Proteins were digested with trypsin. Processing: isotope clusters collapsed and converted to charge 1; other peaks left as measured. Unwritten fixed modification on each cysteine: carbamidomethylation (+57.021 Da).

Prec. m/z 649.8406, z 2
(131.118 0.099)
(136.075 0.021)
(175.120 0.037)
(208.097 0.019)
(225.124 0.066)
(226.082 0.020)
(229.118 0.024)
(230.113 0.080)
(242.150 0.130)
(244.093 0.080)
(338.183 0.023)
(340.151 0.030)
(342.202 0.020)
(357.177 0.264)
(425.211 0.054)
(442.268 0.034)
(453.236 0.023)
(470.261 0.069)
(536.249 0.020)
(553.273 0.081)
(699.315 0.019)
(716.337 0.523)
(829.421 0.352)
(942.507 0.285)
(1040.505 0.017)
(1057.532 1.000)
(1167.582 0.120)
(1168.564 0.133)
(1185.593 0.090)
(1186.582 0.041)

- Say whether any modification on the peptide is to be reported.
  No modifications to list.

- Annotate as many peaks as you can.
  imm Y 136.075, y1 175.120, b2-NH3 225.124, int DL 229.118, b2 242.150, int QD 244.093, y2 338.183, b3-NH3 340.151, int DLI 342.202, b3 357.177, y3 425.211, a4 442.268, b4-NH3 453.236, b4 470.261, y4-NH3 536.249, y4 553.273, y5-NH3 699.315, y5 716.337, y6 829.421, y7 942.507, y8-NH3 1040.505, y8 1057.532, y9-H2O 1167.582, y9-NH3 1168.564, y9 1185.593

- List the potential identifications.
  IQDLIYQSYR
How sure: 99%
Alternative assignments: none found

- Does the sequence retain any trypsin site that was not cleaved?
  Count: 0.

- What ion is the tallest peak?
  Ion: y8. m/z: 1057.532. Corresponds to the last 8 residues (DLIYQSYR), charge 1+.

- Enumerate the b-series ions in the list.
  b2, b3 and b4.